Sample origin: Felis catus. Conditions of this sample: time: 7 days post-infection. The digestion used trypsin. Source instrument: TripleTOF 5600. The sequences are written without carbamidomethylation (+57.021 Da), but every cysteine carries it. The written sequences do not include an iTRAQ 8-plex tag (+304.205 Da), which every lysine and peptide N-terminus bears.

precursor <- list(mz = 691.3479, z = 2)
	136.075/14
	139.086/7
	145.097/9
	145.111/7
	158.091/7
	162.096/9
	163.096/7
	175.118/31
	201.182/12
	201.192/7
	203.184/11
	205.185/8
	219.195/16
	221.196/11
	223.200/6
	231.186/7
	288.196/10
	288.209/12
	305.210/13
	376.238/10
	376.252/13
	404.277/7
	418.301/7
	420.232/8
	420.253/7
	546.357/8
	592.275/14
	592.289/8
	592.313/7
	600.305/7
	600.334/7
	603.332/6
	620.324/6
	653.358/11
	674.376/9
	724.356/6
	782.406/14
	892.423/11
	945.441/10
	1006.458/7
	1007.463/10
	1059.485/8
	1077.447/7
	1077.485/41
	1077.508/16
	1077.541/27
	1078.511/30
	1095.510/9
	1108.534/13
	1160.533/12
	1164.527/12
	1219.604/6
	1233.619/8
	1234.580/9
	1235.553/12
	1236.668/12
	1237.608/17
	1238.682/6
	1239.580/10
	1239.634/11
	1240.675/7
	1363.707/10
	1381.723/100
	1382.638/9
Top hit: ANYEYYVR (confidence 99%)
Modifications: only the fixed ones
Calculated mass: 1380.6981 Da
Mass error: -12.2 ppm
Backbone bonds with an ion: 6 of 7
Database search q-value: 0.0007
Protein: Nucleoporin Nup133/Nup155-like C-terminal domain-containing protein (NUP133, A0ABI7Y065)
Position in protein: 1145-1152
Species: Felis catus
Precursor neutral mass: 1380.681 Da
Residues the ladder does not order: none
Peaks accounted for: {"y1": 175.12, "y4": 600.31, "y6": 892.42, "y7": 1006.46, "b1": 376.25, "b3": 653.36, "b4": 782.41, "b6": 1108.53, "y1-17": 158.09, "y3-17": 420.23, "imm(Y)": 136.08}